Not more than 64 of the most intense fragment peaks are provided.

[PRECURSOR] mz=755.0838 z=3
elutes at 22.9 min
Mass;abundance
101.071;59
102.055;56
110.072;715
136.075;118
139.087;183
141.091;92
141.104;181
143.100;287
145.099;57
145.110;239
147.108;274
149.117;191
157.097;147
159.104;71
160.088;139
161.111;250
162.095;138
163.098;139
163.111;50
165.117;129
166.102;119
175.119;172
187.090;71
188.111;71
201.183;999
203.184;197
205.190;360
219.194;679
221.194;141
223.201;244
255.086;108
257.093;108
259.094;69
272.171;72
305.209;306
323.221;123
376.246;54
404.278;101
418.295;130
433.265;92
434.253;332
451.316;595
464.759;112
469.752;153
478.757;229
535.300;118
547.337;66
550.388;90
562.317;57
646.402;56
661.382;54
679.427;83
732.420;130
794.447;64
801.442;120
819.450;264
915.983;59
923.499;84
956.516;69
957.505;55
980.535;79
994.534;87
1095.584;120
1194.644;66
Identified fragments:
451.316  y1 +K(itraq8)
550.388  y2 +V
679.427  y3 +E
794.447  y4 +D
923.499  y5 +E
994.534  y6 +A
1095.584  y7 +T
1194.644  y8 +V
915.983  y14^2
433.265  b1 +(itraq8)-Q
562.317  b2 +E
732.420  b4 +GL
819.450  b5 +S
956.516  b6 +H
478.757  b6^2
535.300  b7^2 +L
801.442  b5-H2O
469.752  b6-H2O^2
101.071  immonium Q
102.055  immonium E
110.072  immonium H
Possible sequences:
  (itraq8)-QEGLSHLVTAEDEVK(itraq8) (prob. 0.99)
Matched intensity: 30%; Bond coverage: 13 of 14; From protein: Microtubule-associated protein 1Ab (A0A3Q1EYE7); Protein's organism: Acanthochromis polyacanthus; Observed mass: 2262.230 Da

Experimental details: Organism: Acanthochromis polyacanthus. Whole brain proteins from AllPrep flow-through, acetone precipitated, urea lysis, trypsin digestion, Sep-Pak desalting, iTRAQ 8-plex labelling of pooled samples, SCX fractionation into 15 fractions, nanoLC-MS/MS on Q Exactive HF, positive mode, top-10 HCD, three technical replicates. Sample conditions: material: whole brain; time: juvenile, 5 weeks old; extract: protein, tryptic peptides, SCX fractionated; mixed channels: control and elevated CO2 (short-term, long-term, inter-generational) for sensitive and tolerant parental phenotypes. Enzyme used for proteolysis: trypsin. The instrument was Q Exactive HF.